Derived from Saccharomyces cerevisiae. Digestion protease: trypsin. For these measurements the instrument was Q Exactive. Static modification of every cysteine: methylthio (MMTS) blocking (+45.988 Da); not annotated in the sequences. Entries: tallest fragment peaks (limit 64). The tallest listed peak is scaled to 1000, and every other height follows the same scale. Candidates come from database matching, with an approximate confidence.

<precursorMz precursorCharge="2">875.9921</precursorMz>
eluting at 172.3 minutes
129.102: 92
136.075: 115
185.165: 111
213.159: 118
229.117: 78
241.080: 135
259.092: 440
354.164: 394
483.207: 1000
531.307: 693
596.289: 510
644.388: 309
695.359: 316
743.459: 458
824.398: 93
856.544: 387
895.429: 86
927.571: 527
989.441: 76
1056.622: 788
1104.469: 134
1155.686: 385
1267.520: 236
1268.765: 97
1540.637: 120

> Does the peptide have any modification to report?
Yes. Modification list: cyclisation to pyroglutamate on the N-terminus.

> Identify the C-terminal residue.
Arginine (R).

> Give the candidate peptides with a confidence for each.
1. [Gln->pyro-Glu]-QIEELVEAIVLPMKR	0.99

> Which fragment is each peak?
531.307 [y4] | 644.388 [y5] | 743.459 [y6] | 856.544 [y7] | 927.571 [y8] | 1056.622 [y9] | 1155.686 [y10] | 1268.765 [y11] | 354.164 [b3] | 483.207 [b4] | 596.289 [b5] | 695.359 [b6] | 824.398 [b7] | 895.429 [b8] | 185.165 [int(LV-CO)] | 213.159 [int(LV)] | 229.117 [int(VE)] | 241.080 [int(EE-H2O)] | 259.092 [int(EE)]

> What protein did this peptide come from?
26S proteasome regulatory subunit 6A (RPT5, P33297), residues 189 to 203.